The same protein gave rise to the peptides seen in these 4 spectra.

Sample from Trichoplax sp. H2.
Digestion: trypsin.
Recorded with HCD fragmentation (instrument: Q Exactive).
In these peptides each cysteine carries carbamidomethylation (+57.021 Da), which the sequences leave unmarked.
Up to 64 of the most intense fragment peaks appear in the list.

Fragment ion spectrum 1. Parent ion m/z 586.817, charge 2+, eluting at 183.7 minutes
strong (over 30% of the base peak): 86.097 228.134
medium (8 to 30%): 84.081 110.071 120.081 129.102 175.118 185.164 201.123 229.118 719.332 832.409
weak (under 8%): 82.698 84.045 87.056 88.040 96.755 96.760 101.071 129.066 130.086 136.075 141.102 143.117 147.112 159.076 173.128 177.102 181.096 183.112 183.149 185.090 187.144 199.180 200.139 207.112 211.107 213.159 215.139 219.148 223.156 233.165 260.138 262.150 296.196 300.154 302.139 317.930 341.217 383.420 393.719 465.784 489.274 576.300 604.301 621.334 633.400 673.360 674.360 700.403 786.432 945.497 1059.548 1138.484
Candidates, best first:
1) INILDDNLSR [99%]
Peak labels:
m/z 86.097: L/I immonium
m/z 228.134: b2
m/z 832.409: y7
m/z 201.123: int LS
m/z 719.332: y6
m/z 229.118: int LD
m/z 175.118: y1
m/z 183.112: int LS-H2O
m/z 173.128: int LS-CO
m/z 200.139: a2
m/z 341.217: b3
m/z 604.301: y5
m/z 945.497: y8
m/z 87.056: N immonium
m/z 211.107: b2-NH3
m/z 489.274: y4
m/z 262.150: y2
m/z 1059.548: y9
m/z 88.040: D immonium

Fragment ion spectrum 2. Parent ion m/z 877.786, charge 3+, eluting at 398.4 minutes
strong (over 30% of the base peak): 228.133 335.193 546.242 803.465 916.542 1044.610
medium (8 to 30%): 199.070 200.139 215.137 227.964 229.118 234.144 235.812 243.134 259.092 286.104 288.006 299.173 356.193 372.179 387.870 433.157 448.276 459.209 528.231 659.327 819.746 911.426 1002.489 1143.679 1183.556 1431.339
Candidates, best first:
1) SSEELIETLEDNQVQLQNLITSK [99%]
Peak labels:
m/z 335.193: y3
m/z 1044.610: y9
m/z 803.465: y7
m/z 546.242: b5
m/z 916.542: y8
m/z 228.133: int QV
m/z 659.327: b6
m/z 1143.679: y10
m/z 448.276: y4
m/z 433.157: b4
m/z 200.139: int QV-CO
m/z 234.144: y2
m/z 459.209: int SEEL
m/z 528.231: b5-H2O
m/z 215.137: int TL
m/z 259.092: int EE
m/z 356.193: int QVQ
m/z 1002.489: b9
m/z 372.179: int EEL
m/z 243.134: int EL
m/z 286.104: b3-H2O

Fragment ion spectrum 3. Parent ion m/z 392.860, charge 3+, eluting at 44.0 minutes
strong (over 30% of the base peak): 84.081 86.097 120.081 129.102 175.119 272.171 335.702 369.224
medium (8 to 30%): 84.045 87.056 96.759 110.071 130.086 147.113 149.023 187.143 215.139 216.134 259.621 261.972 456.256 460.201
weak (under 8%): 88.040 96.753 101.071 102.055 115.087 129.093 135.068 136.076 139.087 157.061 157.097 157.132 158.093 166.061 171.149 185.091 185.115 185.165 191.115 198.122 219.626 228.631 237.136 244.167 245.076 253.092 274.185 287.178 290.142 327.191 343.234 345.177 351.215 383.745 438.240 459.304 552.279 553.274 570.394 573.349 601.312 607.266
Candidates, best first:
1) SKEDFNSPPR [99%]
Peak labels:
m/z 120.081: F immonium
m/z 84.081: K-NH3 immonium
m/z 272.171: y2
m/z 369.224: y3
m/z 175.119: y1
m/z 456.256: y4
m/z 216.134: b2
m/z 87.056: N immonium
m/z 84.045: E-H2O immonium
m/z 460.201: b4
m/z 607.266: b5
m/z 553.274: y5-NH3
m/z 88.040: D immonium
m/z 185.115: y3++
m/z 102.055: E immonium
m/z 158.093: y1-NH3
m/z 219.626: y4-H2O++
m/z 198.122: b2-H2O
m/z 351.215: y3-H2O
m/z 345.177: b3
m/z 228.631: y4++

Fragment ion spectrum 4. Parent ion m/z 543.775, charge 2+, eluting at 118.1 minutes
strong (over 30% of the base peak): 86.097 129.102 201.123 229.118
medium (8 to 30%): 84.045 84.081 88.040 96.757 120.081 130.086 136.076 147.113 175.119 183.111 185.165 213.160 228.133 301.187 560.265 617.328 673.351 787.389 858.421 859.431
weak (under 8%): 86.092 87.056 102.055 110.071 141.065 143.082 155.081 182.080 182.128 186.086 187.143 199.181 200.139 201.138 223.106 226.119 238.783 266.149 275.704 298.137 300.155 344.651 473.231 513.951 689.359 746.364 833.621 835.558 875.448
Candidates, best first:
1) DLANLSGDGPK [99%]
Peak labels:
m/z 86.097: L/I immonium
m/z 201.123: a2
m/z 129.102: y1-H2O
m/z 229.118: b2
m/z 560.265: y6
m/z 301.187: y3
m/z 84.081: K-NH3 immonium
m/z 147.113: y1
m/z 228.133: int NL
m/z 130.086: y1-NH3
m/z 673.351: y7
m/z 88.040: a1
m/z 787.389: y8
m/z 859.431: y9 M+1
m/z 858.421: y9
m/z 186.086: int AN
m/z 473.231: y5
m/z 200.139: int NL-CO
m/z 300.155: b3
m/z 87.056: N immonium
m/z 155.081: int GP

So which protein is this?
AAA+ ATPase domain-containing protein (TRIADDRAFT_20411, B3RPT9, Trichoplax adhaerens).